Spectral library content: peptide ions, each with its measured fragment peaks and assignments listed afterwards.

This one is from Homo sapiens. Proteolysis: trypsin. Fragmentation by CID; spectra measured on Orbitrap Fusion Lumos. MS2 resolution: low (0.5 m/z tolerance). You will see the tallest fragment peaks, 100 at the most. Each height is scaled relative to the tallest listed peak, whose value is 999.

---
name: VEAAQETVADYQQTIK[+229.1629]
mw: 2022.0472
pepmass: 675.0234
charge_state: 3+
x: [376.38,815.60,589.40,598.47,768.01,824.62,663.36,828.49,489.44,560.47,590.52,657.26,648.15,758.94,666.06,655.14,651.16,624.93,658.51,698.37,717.48,561.41,638.82,729.52,628.46,925.60,810.50,889.14,653.59,554.01,689.50,639.81,788.68,718.55,754.08,899.52,659.59,549.87,505.40,652.42,643.49,762.98,707.47,1014.57,642.86,749.73,806.65,553.31,636.44,606.39,610.56,660.47,563.07,548.38,499.37,433.36,1177.63,818.11,624.28,642.04,881.56,664.31,350.69,645.31,633.39,739.13,802.31,496.47,423.86,359.60,656.32,732.60,853.57,731.57,700.55,644.38,1305.68,604.31,744.99,593.04,826.90,569.41,759.71,414.97,593.76,886.55,654.31,559.50,630.22,933.76,701.44,774.89,796.45,611.40,545.46,375.42,790.49,1098.65,736.21,820.41]
intensity: [999,923,587,578,551,539,496,462,420,385,351,327,319,259,245,241,223,218,177,170,169,161,155,154,151,150,149,147,143,139,136,135,133,127,122,121,119,117,114,113,111,106,106,102,98,96,96,95,93,88,88,88,88,82,81,81,79,78,78,77,77,76,75,74,73,73,72,68,68,67,65,65,64,62,61,61,61,61,60,60,59,58,58,57,55,55,54,54,53,53,53,53,53,52,52,50,50,50,49,49]
annotation: ["y1","b15-H2O^2","b11^2","y8^2","b14^2","b15^2",null,"b8","y2",null,"y3",null,"y9^2","b14-H2O^2",null,null,null,null,null,"y10^2","b13^2",null,null,"b7","b6",null,"b8-H2O",null,"b12^2",null,"y10-H2O^2",null,null,"y4",null,"b9",null,null,"y6^2",null,null,"y11^2",null,"b10",null,null,null,null,null,null,null,null,"y7^2",null,"b5",null,"b11",null,null,null,"b9-H2O",null,null,null,null,null,null,null,"y5^2",null,null,null,null,null,"y4-H2O",null,"b12",null,null,null,null,null,null,null,null,null,null,null,null,null,null,null,null,null,null,null,null,null,null,null]
Conf.: 99%